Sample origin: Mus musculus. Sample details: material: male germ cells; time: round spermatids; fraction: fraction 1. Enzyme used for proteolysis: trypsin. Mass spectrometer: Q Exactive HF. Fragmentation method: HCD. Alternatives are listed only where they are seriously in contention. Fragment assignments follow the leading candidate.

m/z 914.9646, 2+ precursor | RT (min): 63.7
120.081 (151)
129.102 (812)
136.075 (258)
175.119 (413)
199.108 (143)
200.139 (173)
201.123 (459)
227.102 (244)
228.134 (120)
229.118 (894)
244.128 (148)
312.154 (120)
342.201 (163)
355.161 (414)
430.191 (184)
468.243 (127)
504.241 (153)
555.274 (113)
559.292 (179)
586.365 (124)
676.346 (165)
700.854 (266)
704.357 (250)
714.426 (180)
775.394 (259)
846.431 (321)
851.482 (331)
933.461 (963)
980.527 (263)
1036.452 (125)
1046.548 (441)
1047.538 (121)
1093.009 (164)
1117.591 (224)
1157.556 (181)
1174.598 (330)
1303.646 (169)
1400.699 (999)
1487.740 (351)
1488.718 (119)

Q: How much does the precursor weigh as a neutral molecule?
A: Evaluating 2 × (m/z − 1.00728) gives 1827.915 Da.

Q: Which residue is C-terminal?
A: The residue is arginine (R).

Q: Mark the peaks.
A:
mz,ion
175.119,y1+
199.108,int. PE-CO
201.123,a2+
227.102,int. PE
229.118,b2+
342.201,b3+
355.161,int. PEQ
468.243,int. PEQL
504.241,y4+
555.274,int. PEQLS
700.854,y13++
704.357,y6+
775.394,y7+
846.431,y8+
933.461,y9+
1046.548,y10+
1174.598,y11+
1303.646,y12+
1400.699,y13+
1487.740,y14+

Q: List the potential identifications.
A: VEISPEQLSAASIEAER
Match probability: 99%
Alternatives: nothing close
Likely co-fragmented peptide: DAKDKLESEMEDAYHEHQANLLR, 3+, precursor 914.76. Ions: b4+ 430.191, y5+ 586.365, y6+ 714.426, y7+ 851.482, y8+ 980.527, y9+ 1117.591